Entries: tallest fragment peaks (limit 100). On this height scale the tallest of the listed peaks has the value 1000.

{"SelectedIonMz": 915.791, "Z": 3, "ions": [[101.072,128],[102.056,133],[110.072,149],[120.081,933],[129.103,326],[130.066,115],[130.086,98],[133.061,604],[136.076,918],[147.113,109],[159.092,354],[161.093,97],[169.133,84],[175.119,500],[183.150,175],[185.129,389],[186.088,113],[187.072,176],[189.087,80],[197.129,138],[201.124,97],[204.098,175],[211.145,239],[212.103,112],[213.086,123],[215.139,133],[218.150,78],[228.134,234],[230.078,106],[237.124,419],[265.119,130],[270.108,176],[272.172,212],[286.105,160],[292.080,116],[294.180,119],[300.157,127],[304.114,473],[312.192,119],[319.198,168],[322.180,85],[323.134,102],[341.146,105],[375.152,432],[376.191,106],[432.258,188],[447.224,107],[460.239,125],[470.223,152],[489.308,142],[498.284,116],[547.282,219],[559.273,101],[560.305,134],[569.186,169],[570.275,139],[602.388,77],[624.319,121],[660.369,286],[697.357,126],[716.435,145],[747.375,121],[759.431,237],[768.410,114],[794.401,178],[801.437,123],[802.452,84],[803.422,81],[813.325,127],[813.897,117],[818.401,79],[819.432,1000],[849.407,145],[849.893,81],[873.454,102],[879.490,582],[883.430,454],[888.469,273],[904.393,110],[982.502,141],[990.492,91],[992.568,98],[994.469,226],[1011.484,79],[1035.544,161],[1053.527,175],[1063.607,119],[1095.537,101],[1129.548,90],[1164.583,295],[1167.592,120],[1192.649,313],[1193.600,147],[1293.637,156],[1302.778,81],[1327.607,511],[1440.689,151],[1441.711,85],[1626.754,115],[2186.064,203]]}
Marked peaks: 101.072 is immonium Q, 110.072 is immonium H, 120.081 is immonium F, 159.092 is immonium W, 161.093 is a2, 175.119 is y1, 189.087 is b2, 286.105 is b3-18, 300.157 is int. DAL, 304.114 is b3, 375.152 is b4, 376.191 is y7-17^2, 447.224 is int. AFLD, 470.223 is b5-18, 498.284 is y4, 559.273 is b6, 768.410 is y7, 813.897 is y14^2, 819.432 is b8, 849.407 is y15^2, 883.430 is y8, 982.502 is y9, 1011.484 is y18-17^2, 1035.544 is y10-18, 1053.527 is y10, 1167.592 is y11, 1327.607 is y12, 1440.689 is y13, 1626.754 is y14, 2186.064 is y19
Top candidate: TSDALAFLDIAWLC(cam)NAVDAQAHSVR at M+1 - 0.80 / TYYNDALAVEADNIEAIYNLGLTAK - 0.05

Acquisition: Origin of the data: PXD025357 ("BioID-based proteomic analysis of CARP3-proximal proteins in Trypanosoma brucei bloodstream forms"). The sample analysed here came from Trypanosoma brucei. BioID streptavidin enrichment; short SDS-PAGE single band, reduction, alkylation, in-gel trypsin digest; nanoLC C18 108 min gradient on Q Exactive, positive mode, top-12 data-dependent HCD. Experimental condition: material: cells; time: bloodstream form. Protein cleavage by trypsin. Analysis was carried out on Q Exactive. Fragment m/z values are singly charged equivalents where a charge could be assigned, and as recorded otherwise.